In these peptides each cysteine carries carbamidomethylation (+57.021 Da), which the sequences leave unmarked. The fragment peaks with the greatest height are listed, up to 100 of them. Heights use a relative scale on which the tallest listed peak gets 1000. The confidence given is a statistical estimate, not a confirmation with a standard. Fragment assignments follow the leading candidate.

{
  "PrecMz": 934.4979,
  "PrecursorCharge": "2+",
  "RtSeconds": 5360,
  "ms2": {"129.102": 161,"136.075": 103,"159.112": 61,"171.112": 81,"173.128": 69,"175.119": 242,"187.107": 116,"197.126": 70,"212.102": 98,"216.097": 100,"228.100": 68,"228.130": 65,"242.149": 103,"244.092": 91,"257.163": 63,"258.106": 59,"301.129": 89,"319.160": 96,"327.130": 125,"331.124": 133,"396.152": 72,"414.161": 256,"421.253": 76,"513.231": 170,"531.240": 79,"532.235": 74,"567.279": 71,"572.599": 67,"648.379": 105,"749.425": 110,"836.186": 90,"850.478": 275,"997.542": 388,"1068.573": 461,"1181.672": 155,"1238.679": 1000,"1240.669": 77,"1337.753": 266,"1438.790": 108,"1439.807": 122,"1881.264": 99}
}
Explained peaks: 175.119 y1 +R, 421.253 y3 +FV, 648.379 y6 +GGI, 749.425 y7 +T, 850.478 y8 +T, 997.542 y9 +F, 1068.573 y10 +A, 1181.672 y11 +L, 1238.679 y12 +G, 1337.753 y13 +V, 1438.790 y14 +T, 187.107 b2 +VS, 531.240 b5 +DQT, 257.163 y2-NH3, 513.231 b5-H2O, 159.112 a2, 171.112 int GL, 216.097 int TGG, 242.149 int GLA, 244.092 int DQ, 331.124 int SDQ
Candidates: {"VSDQTVGLAFTTGGIFVR": "99%"}
Modified residues: none; Precursor mass error: -1.5 ppm; Matched intensity: 68%; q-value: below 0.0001; Organism: Nitrospira moscoviensis; Precursor neutral mass: 1866.981 Da; Residues whose order the peaks leave open: V1-S2, D3-Q4, G13-I15, F16-V17

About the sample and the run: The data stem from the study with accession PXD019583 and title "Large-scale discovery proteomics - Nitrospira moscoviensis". Source organism: Nitrospira moscoviensis. Cleavage enzyme: trypsin. Data acquired on Q Exactive.